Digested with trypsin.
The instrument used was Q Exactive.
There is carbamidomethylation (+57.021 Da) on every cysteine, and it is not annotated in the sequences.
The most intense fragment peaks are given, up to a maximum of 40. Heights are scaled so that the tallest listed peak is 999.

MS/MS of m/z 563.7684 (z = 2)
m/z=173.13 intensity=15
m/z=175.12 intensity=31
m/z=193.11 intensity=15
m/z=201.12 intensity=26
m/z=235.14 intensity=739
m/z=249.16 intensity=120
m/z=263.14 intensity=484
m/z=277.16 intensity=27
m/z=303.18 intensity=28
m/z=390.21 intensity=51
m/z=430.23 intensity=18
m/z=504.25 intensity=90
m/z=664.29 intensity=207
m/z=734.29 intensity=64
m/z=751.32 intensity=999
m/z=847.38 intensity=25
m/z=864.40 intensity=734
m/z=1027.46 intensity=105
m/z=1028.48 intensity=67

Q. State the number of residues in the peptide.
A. The peptide is 10 residues long.

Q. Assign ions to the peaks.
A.
175.12  y1
303.18  y3
390.21  y4
504.25  y5
664.29  y6
751.32  y7
864.40  y8
1027.46  y9
263.14  b2
734.29  y7-17
847.38  y8-17
235.14  a2
173.13  internal IS-28
201.12  internal IS
249.16  internal YI-28
277.16  internal YI

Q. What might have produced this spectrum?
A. VYISCNSGAR
Confidence: 0.99

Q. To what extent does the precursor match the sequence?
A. A theoretical m/z of 563.7691 puts the error at -1.3 ppm.

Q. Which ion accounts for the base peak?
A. The peak at m/z 751.32 is y7: the last 7 residues (SCNSGAR), charge 1+.

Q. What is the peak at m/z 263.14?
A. m/z: 263.14 | Ion: b2 | Description: the first 2 residues (VY), charge 1+